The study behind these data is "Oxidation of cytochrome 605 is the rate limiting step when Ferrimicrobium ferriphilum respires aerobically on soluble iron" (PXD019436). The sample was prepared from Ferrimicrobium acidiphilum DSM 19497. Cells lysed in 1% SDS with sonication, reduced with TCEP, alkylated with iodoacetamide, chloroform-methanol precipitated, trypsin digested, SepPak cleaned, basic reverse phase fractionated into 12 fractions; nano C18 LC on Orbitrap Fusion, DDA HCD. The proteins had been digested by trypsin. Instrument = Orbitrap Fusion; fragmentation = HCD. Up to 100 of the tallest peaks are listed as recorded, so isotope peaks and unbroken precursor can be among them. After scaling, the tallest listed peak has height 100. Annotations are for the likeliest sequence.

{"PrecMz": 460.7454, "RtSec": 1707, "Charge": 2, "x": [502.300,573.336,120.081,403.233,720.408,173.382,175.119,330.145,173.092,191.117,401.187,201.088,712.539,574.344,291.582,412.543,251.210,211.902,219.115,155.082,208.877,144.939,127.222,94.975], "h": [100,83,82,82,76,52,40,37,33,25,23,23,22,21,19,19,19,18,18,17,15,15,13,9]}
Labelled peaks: Imm-F = 120.081 | a2+ = 173.092 | y1+ = 175.119 | int(AF-CO) = 191.117 | b2+ = 201.088 | int(AF) = 219.115 | b3-H2O+ = 330.145 | b4-H2O+ = 401.187 | y3+ = 403.233 | y4+ = 502.300 | y5+ = 573.336 | y5+ isotope = 574.344 | y6+ = 720.408
Call: EAFAVLDR - confident, 99%
Modifications: none
Elemental formula: C41H65N11O13
Theoretical neutral mass: 919.4763 Da
Precursor mass error: -0.1 ppm
Share of listed intensity explained: 75%
Cleavages seen: 5 of 7
Source protein: ER-bound oxygenase mpaB/mpaB'/Rubber oxygenase catalytic domain-containing protein (FEAC_25090, A0A0D8FU16)
Residues: 179-186
Observed mass: 919.476 Da